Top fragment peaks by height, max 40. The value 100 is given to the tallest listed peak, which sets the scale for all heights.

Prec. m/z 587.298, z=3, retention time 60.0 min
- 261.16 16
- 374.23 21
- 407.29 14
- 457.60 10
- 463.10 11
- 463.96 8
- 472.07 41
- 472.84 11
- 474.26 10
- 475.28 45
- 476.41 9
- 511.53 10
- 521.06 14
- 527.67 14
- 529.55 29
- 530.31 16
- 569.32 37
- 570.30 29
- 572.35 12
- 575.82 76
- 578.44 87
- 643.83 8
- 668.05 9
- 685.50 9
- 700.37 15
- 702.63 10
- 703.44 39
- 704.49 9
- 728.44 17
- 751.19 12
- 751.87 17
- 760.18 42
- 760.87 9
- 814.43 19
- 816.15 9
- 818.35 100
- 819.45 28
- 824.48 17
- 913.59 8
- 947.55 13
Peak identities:
261.16: y3
374.23: y4
475.28: y5
703.44: y7
818.35: y8
947.55: y9
474.26: y9²⁺
760.18: y16²⁺
407.29: b9²⁺
472.07: b10²⁺
529.55: b11²⁺
476.41: y5+i
704.49: y7+i
819.45: y8+i
Candidates, best first: {"IKAGGGTNNEDDLTLGGK": "very likely, 90%"}
Modified residues: none; Theoretical neutral mass: 1758.8748 Da; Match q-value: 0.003; Neutral mass: 1758.872 Da

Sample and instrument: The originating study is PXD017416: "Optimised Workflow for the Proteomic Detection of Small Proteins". Conditions of this sample: organism: Bacillus subtilis; strain: 168 trp+; material: cells; extract: Arg-C digest; method: LTQ Orbitrap Elite, CID. MS/MS fragmentation: CID. The fragment scans are low resolution (about ±0.5 m/z).